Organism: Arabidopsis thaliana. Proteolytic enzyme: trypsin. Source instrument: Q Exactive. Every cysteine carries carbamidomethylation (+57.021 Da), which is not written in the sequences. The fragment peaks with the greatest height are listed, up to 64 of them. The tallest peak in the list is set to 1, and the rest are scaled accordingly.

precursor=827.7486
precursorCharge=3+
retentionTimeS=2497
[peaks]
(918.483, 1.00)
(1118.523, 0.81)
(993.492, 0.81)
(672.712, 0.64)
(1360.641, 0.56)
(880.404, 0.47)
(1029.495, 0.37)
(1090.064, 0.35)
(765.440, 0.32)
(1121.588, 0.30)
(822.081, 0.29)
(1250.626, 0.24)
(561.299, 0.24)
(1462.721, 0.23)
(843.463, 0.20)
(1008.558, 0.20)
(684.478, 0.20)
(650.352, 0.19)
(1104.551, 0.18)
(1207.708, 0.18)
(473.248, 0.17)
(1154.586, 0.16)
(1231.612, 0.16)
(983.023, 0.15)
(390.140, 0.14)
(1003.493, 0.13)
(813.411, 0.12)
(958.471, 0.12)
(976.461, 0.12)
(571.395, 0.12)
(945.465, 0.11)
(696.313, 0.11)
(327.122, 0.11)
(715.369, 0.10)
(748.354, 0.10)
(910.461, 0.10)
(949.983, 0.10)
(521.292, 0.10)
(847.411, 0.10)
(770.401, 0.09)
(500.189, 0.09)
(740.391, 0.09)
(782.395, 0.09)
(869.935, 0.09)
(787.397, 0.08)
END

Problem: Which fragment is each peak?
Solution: {"650.352": "y5", "880.404": "y7 +DD", "993.492": "y8 +L", "1121.588": "y9 +K", "561.299": "y9^2", "1250.626": "y10 +E", "813.411": "y13^2 +FDL", "869.935": "y14^2 +I", "918.483": "y15^2 +P", "1090.064": "y18^2 +SQK", "1154.586": "y19^2 +E", "390.140": "b3 +(ac)-MES", "1003.493": "b8", "1118.523": "b9 +D", "1231.612": "b10 +L", "1360.641": "b11 +E", "748.354": "y6-NH3", "976.461": "y8-NH3", "1104.551": "y9-NH3", "500.189": "b4-H2O", "822.081": "precursor-NH3^3", "715.369": "int(PIFDLE)"}

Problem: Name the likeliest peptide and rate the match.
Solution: (ac)-MESQKPIFDLEKLDDEFVQK (confidence 99%)

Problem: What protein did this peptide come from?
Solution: Glutathione synthetase, chloroplastic (GSH2, P46416), residues 62 to 81; it is shared, with other genes numbering 4.

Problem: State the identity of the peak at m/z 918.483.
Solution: It is y15^2 at m/z 918.483: the last 15 residues (PIFDLEKLDDEFVQK), charge 2+.